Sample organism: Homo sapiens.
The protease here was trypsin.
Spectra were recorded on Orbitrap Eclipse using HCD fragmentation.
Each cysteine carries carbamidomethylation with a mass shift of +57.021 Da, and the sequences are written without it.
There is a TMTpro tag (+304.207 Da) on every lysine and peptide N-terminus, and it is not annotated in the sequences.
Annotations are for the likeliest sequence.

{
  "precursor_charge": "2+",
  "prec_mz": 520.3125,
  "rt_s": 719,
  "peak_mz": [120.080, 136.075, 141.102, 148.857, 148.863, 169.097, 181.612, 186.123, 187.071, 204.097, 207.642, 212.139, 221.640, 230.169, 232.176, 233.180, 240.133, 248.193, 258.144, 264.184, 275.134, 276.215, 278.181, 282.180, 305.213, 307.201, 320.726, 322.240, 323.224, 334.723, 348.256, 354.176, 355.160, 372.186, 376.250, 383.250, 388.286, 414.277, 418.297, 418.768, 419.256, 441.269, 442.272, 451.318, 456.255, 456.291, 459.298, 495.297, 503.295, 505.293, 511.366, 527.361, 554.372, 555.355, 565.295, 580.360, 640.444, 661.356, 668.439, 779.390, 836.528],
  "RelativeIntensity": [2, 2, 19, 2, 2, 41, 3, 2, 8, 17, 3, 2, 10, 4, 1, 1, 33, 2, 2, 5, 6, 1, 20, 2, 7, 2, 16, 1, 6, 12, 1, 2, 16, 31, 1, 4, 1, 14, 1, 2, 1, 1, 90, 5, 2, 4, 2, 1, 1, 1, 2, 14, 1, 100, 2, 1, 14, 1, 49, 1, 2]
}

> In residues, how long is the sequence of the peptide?
7 residues long.

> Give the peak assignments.
204.097 y2, 275.134 y3, 372.186 y4, 442.272 b1, 555.355 b2, 668.439 b3, 383.250 b4^2+, 836.528 b5, 418.768 b5^2+, 187.071 y2-NH3, 354.176 y4-H2O, 355.160 y4-NH3, 414.277 a1, 527.361 a2, 640.444 a3, 141.102 int PA-CO, 169.097 int PA, 240.133 int PAA, 282.180 int IPA, 305.213 cleaved tag

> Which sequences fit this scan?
{"HLIPAAN": 0.95}

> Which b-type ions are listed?
b1, b2, b3, b4 and b5.